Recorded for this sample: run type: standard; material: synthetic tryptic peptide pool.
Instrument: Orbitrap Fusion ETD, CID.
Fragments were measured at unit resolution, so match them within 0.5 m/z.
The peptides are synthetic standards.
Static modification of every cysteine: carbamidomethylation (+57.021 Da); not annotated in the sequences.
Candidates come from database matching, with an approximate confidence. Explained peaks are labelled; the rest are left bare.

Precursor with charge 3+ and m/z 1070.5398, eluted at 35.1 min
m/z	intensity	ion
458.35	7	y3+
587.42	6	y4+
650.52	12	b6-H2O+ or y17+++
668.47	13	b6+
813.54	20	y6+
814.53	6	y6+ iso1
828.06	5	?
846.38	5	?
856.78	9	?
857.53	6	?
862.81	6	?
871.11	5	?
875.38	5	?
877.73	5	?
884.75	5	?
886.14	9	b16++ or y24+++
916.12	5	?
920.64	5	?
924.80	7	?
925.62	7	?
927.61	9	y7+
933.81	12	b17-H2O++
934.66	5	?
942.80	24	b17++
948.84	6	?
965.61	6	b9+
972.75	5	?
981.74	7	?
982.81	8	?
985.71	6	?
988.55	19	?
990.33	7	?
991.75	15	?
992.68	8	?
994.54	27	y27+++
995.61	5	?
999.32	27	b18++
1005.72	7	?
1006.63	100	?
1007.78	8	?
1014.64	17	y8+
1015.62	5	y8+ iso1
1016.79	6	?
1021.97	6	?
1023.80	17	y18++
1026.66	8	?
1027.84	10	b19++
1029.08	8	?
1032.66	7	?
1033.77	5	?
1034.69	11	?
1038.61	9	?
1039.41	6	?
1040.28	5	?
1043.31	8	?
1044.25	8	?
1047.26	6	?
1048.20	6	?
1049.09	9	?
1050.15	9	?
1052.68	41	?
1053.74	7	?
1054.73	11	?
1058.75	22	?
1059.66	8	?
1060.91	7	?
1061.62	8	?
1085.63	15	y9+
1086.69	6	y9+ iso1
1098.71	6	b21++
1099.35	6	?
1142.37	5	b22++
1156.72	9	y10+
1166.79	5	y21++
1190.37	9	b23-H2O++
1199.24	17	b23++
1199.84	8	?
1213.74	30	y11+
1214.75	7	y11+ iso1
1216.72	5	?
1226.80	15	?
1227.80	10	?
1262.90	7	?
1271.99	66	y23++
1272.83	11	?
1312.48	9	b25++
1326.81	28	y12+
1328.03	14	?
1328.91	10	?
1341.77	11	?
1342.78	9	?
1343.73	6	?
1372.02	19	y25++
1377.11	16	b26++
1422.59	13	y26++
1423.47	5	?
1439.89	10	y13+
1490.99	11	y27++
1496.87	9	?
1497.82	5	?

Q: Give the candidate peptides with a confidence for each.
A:
- TQHTSLPLSKAPENEHLLGAASNPEEPWR, probability 99%

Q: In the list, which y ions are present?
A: y3, y4, y6, y7, y8, y9, y10, y11, y12, y13, y18, y21, y23, y25, y26 and y27.

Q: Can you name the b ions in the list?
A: b6, b9, b17, b18, b19, b21, b22, b23, b25 and b26.